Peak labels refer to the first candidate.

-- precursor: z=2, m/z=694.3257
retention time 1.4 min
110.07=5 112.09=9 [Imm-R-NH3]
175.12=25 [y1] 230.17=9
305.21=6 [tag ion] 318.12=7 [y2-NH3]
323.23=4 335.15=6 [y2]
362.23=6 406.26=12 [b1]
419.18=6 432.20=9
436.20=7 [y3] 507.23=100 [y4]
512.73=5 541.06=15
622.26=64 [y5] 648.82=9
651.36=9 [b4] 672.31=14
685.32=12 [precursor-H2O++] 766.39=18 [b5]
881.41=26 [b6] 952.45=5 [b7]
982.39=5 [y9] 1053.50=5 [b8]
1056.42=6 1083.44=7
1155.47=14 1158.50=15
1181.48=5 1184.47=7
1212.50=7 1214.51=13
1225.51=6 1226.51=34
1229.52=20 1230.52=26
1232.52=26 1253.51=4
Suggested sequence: (tmtpro)-TTGSDDATC(cam)R
ID confidence: secure, 99%
Modified residues: a TMTpro tag on the N-terminus and carbamidomethylation on C9; Precursor error: -0.1 ppm; Intensity explained: 53%; Backbone bonds with an ion: 7 of 9; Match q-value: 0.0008; Neutral mass: 1386.637 Da; Specificity: one end was not made by the enzyme; Order taken from the database: T2-S4

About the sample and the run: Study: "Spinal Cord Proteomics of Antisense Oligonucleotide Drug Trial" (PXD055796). The sample material stems from Homo sapiens. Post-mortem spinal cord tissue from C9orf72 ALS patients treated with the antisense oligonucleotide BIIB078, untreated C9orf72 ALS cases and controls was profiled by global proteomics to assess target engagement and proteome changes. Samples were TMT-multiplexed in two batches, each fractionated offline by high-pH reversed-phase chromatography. Experimental condition: run type: fraction series; material: spinal cord tissue; extract: high-pH reversed-phase peptide fraction; fraction: 23. Digestion was done with trypsin. Instrument used: Orbitrap Astral. Fragmentation used: HCD.